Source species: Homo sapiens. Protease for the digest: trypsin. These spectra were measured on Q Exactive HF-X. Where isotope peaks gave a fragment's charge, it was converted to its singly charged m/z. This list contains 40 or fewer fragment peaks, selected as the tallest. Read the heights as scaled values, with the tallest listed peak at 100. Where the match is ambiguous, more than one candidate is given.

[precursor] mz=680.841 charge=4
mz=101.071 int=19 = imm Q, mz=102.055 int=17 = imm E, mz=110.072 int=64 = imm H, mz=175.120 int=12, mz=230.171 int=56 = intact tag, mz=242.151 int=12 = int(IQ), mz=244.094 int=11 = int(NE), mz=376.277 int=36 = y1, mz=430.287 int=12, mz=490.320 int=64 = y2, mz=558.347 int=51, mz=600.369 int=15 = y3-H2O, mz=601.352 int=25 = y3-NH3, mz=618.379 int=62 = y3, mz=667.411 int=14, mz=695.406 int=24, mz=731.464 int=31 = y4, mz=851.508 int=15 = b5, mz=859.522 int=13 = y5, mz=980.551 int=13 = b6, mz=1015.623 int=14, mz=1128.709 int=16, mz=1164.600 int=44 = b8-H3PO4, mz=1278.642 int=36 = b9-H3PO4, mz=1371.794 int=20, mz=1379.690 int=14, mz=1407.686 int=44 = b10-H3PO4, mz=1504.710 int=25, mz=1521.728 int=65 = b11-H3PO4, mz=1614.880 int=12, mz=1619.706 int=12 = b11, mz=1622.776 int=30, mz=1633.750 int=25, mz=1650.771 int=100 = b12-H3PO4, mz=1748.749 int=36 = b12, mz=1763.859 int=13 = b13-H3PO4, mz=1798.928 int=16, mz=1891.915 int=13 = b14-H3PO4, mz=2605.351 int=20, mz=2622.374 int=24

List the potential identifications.
[TMT6plex]-RVTQHES[Phospho]DNENEIQIQNK[TMT6plex] (confidence 0.99)

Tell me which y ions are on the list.
y1, y2, y3, y4 and y5.

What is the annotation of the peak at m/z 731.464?
Ion: y4. m/z: 731.464. Corresponds to the last 4 residues (IQNK), charge 1+.

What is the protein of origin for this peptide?
Zinc finger MYM-type protein 4 (ZMYM4, Q5VZL5), residues 116 to 133.